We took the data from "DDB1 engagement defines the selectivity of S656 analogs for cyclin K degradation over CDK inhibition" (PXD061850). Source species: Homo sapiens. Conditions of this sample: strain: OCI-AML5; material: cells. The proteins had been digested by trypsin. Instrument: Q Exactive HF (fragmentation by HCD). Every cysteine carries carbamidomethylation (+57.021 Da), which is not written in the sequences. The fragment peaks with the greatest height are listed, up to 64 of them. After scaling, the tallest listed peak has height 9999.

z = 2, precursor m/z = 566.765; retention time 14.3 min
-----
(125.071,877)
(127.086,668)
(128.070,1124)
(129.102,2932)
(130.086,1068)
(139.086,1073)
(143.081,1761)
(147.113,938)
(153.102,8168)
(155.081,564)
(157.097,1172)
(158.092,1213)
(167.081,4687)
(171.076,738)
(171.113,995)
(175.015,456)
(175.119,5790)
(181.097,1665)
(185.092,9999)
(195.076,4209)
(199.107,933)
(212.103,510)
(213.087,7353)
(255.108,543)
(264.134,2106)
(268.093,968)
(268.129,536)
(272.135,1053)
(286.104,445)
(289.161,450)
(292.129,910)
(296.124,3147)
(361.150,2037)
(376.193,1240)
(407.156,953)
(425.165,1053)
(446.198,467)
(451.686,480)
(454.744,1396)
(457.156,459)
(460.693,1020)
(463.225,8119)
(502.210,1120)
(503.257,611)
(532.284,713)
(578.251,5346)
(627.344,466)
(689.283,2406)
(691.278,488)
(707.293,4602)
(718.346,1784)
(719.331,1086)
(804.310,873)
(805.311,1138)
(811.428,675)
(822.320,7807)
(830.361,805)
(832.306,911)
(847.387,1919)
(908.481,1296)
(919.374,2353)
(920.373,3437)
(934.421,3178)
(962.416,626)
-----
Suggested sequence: TPSEGEAGTQR
Estimated probability: 99%
Calculated monoisotopic mass: 1131.5156 Da
Backbone bonds with an ion: 5 of 10
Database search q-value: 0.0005
Protein match: Valine--tRNA ligase, mitochondrial (VARS2, Q5ST30)
Position in protein: 1017-1027
Stretches of unproven order: T1-P2, G5-E6, A7-Q10
Matched peaks:
158.092 → y1-NH3
171.113 → a2
175.119 → y1
181.097 → b2-H2O
199.107 → b2
268.129 → b3-H2O
532.284 → y5
718.346 → y7
847.387 → y8
934.421 → y9